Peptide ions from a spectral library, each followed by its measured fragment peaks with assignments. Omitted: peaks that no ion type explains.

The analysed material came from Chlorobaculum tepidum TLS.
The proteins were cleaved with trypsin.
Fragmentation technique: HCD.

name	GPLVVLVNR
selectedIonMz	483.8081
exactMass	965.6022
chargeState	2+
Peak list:
183.149;8.68 [int. PL-CO]
185.165;7.24 [int. LV-CO]
186.123;6.52 [int. VN-CO]
211.144;6.59 [int. PL]
213.160;8.23 [int. LV]
214.119;3.24 [int. VN]
240.171;12.48 [a(3)+]
250.155;2.44 [b(3)-H2O+]
268.165;42.21 [b(3)+]
272.135;8.67 [y(2)-NH3+]
289.162;4.11 [y(2)+]
310.214;2.76 [int. PLV]
312.228;4.17 [int. LVV]
327.203;2.35 [int. LVN]
339.239;22.51 [a(4)+]
367.235;8.30 [b(4)+]
371.203;5.84 [y(3)-NH3+]
388.230;11.84 [y(3)+]
438.308;3.96 [a(5)+]
466.304;2.38 [b(5)+]
501.314;40.48 [y(4)+]
583.355;3.90 [y(5)-NH3+]
600.383;100.00 [y(5)+]
699.451;64.31 [y(6)+]
812.534;28.86 [y(7)+]
ID confidence: firm, 99%

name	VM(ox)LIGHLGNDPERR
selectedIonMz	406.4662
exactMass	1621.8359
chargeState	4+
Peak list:
183.113;7.70 [b(2)-CH4SO+]
247.111;7.97 [b(2)+]
270.648;9.47 [y(4)-NH3++]
279.161;100.00 [y(4)++]
308.172;15.65 [int. IGH]
314.194;3.68 [y(2)-NH3+]
331.220;7.16 [y(2)+]
365.190;6.84 [y(9)+++]
374.210;3.76 [int. M(ox)LI]
383.204;5.04 [int. PER]
384.194;3.69 [y(10)+++]
421.256;5.16 [int. LIGH]
422.207;14.21 [y(7)++]
443.236;9.67 [y(3)-NH3+]
478.749;15.49 [y(8)++]
540.290;13.64 [y(4)-NH3+]
547.279;4.41 [y(9)++]
557.316;21.42 [y(4)+]
575.789;24.30 [y(10)++]
603.361;3.63 [b(6)-CH4SO+]
632.331;13.60 [y(11)++]
826.378;4.39 [y(7)-NH3+]
843.408;3.92 [y(7)+]
939.463;5.03 [y(8)-NH3+]
ID confidence: firm, 99%

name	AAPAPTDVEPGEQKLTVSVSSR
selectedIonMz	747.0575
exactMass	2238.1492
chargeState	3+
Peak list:
240.134;34.11 [b(3)+]
270.144;20.14 [int. APT]
314.135;39.02 [int. PTD]
349.183;12.06 [y(3)+]
412.182;22.05 [int. PGEQ]
413.204;10.43 [int. PTDV]
535.284;37.70 [y(5)+]
540.277;15.29 [int. PGEQK]
542.247;23.55 [int. PTDVE]
634.354;11.90 [y(6)+]
694.381;100.00 [y(13)++]
735.400;52.78 [y(7)+]
758.907;12.92 [y(14)++]
808.435;14.20 [y(15)++]
848.484;52.60 [y(8)+]
865.947;21.44 [y(16)++]
964.999;43.10 [y(18)++]
976.582;17.08 [y(9)+]
1104.643;21.85 [y(10)+]
1387.755;94.07 [y(13)+]
ID confidence: firm, 99%

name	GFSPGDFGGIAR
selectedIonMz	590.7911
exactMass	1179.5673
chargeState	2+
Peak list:
185.092;26.71 [int. SP]
205.097;32.62 [b(2)+]
235.108;9.01 [int. FS]
270.108;17.96 [int. PGD]
292.130;9.31 [b(3)+]
357.142;8.00 [int. SPGD]
359.243;6.95 [y(3)+]
389.181;7.18 [b(4)+]
416.260;10.10 [y(4)+]
445.230;82.52 [y(9)++]
473.283;37.04 [y(5)+]
479.739;7.46 [y(10)-H2O++]
488.746;19.95 [y(10)++]
620.351;69.29 [y(6)+]
735.379;49.61 [y(7)+]
792.399;90.04 [y(8)+]
889.452;100.00 [y(9)+]
976.483;30.32 [y(10)+]
ID confidence: firm, 99%

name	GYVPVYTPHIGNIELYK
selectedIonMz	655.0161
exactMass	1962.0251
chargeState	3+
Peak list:
193.097;100.00 [a(2)+]
197.128;43.07 [int. VP]
221.092;70.41 [b(2)+]
235.119;16.78 [int. PH]
237.123;5.71 [int. YT-CO]
265.118;6.21 [int. YT]
310.176;21.91 [y(2)+]
320.161;7.37 [b(3)+]
360.192;20.35 [int. YVP]
423.261;10.26 [y(3)+]
461.239;11.65 [int. PVYT]
543.801;17.13 [y(9)++]
548.632;11.71 [y(14)+++]
592.327;36.91 [y(10)++]
632.352;4.76 [int. PHIGNI]
695.352;6.25 [int. PVYTPH]
715.376;8.41 [y(12)-H2O++]
724.383;13.77 [y(12)++]
773.915;5.56 [y(13)++]
822.443;20.74 [y(14)++]
822.944;26.49 [y(14)++ M+1]
836.450;34.20 [y(7)+]
863.460;9.67 [y(15)-NH3++]
949.531;23.11 [y(8)+]
1086.592;12.76 [y(9)+]
1183.645;56.35 [y(10)+]
1284.692;8.84 [y(11)+]
1447.758;9.36 [y(12)+]
ID confidence: firm, 99%